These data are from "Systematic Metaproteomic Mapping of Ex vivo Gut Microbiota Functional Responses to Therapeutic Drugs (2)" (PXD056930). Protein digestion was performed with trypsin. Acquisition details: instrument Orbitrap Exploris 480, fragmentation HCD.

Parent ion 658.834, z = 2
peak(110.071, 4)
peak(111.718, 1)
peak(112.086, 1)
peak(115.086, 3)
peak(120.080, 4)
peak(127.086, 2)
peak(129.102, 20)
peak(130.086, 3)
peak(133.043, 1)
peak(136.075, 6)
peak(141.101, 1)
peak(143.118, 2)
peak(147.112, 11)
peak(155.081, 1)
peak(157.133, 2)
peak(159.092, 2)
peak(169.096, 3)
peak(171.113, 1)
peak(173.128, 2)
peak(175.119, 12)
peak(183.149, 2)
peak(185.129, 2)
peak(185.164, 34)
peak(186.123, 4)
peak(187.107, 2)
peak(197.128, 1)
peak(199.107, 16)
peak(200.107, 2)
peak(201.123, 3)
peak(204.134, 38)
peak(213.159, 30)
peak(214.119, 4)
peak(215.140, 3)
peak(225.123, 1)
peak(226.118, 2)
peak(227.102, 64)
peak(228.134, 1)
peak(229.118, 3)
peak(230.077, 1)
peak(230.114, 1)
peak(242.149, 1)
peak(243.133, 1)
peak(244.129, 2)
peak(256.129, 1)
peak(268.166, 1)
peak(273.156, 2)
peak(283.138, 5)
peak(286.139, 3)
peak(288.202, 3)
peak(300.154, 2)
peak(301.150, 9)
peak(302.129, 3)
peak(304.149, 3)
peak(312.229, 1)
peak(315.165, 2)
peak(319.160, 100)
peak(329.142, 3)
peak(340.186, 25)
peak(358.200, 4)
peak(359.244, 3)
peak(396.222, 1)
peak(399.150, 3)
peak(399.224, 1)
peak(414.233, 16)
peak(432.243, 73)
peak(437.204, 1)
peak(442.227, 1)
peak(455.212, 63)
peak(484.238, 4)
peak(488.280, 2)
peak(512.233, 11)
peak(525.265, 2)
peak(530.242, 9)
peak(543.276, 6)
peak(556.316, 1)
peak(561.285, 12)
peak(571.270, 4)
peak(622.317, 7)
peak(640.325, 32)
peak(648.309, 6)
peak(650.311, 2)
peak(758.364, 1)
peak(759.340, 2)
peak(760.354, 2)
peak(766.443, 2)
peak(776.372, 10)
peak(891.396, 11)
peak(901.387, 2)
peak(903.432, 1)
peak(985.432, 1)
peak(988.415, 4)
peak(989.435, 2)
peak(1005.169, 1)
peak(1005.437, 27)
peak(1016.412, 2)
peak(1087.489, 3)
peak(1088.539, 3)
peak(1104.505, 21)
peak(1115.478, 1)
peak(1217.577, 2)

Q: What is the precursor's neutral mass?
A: 1315.653 Da, i.e. (m/z − 1.00728) × 2.

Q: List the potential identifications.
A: VLVNDQC(cam)EALR (99%)

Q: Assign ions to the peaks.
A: y1 at 175.119, y2 at 288.202, y3 at 359.244, y4 at 488.280, y5 at 648.309, y6 at 776.372, y7 at 891.396, y8 at 1005.437, y9 at 1104.505, y10 at 1217.577, b2 at 213.159, b3 at 312.229, y6-H2O at 758.364, y6-NH3 at 759.340, y8-NH3 at 988.415, y9-NH3 at 1087.489, a2 at 185.164, precursor-NH3++ at 650.311, internal VND at 329.142, internal LVND at 442.227, imm(R-NH3) at 112.086, imm(C(cam)) at 133.043

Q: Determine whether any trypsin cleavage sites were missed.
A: None.

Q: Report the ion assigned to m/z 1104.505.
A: The ion observed at m/z 1104.505 is y9. It represents the last 9 residues (VNDQCEALR), charge 1+.